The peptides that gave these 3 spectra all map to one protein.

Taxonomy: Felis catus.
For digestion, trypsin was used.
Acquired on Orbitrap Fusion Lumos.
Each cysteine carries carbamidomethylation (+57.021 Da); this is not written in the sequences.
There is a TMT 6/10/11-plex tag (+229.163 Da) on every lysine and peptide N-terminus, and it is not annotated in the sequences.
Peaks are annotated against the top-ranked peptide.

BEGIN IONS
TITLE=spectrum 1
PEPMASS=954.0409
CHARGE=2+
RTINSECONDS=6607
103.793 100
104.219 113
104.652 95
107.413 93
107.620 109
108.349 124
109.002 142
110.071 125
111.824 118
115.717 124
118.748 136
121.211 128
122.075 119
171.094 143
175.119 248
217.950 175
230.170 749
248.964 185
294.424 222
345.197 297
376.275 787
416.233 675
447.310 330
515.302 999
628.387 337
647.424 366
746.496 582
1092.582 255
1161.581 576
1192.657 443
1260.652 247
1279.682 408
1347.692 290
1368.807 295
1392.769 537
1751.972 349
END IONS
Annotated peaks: 376.275 (y1 +K); 447.310 (y2 +A); 647.424 (y4 +SL); 746.496 (y5 +V); 1192.657 (y9); 1279.682 (y10 +S); 1392.769 (y11 +L); 345.197 (b1 +D); 416.233 (b2 +A); 515.302 (b3 +V); 628.387 (b4 +L); 1161.581 (b9); 1260.652 (b10 +V); 1347.692 (b11 +S); 230.170 (intact tag)
Assignment: DAVLSTETDVSLAK
Probability: 99%
Close rivals: none in contention

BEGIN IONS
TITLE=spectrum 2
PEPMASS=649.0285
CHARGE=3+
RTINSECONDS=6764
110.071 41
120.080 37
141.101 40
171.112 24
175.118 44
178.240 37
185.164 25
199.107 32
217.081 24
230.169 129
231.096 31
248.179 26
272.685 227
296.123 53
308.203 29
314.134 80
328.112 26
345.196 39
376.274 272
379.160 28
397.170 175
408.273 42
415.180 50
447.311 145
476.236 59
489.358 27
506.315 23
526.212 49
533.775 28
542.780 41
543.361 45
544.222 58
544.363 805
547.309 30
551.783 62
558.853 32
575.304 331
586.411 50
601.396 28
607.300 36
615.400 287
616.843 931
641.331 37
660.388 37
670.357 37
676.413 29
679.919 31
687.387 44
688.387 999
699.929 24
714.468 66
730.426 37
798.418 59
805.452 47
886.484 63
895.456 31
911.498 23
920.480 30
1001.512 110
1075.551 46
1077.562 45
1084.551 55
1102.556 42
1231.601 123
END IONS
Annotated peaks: 376.274 (y1 +K); 447.311 (y2 +A); 544.363 (y3 +P); 272.685 (y3 2+); 615.400 (y4 +A); 308.203 (y4 2+); 714.468 (y5 +V); 345.196 (b1 +D); 476.236 (b2 +M); 575.304 (b3 +V); 688.387 (b4 +L); 886.484 (b6 +PT); 1001.512 (b7 +D); 1102.556 (b8 +T); 1231.601 (b9 +E); 1084.551 (b8-H2O); 547.309 (a3); 660.388 (a4); 171.112 (internal-VA); 199.107 (internal-PT); 217.081 (internal-TD); 231.096 (internal-TE); 296.123 (internal-PTD-H2O); 314.134 (internal-PTD); 415.180 (internal-PTDT); 544.222 (internal-PTDTE); 230.169 (intact tag)
Assignment: DMVLPTDTEVAPAK
Probability: 99%
Close rivals: none in contention

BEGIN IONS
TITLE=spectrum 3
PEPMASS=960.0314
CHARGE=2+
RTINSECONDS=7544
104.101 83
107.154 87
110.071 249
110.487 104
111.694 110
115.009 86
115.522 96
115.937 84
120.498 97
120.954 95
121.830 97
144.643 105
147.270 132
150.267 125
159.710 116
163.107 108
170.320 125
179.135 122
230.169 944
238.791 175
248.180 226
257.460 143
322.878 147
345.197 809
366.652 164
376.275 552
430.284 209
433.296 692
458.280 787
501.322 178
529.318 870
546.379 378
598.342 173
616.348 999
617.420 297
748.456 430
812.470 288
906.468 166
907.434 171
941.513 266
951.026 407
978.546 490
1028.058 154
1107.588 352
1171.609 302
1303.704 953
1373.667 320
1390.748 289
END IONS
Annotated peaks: 376.275 (y1 +K); 433.296 (y2 +G); 546.379 (y3 +L); 617.420 (y4 +A); 748.456 (y5 +M); 978.546 (y7 +TE); 1107.588 (y8 +E); 1303.704 (y10 +PV); 1390.748 (y11 +S); 345.197 (b1 +D); 458.280 (b2 +L); 529.318 (b3 +A); 616.348 (b4 +S); 812.470 (b6 +PV); 941.513 (b7 +E); 1171.609 (b9 +TE); 1373.667 (b11 +MA); 598.342 (b4-H2O); 430.284 (a2); 501.322 (a3); 951.026 (prec-H2O 2+); 230.169 (intact tag)
Assignment: DLASPVETEMALGK
Probability: 99%
Close rivals: none in contention

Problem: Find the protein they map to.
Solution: Microtubule-associated protein (MAP4, A0ABI8AQJ9).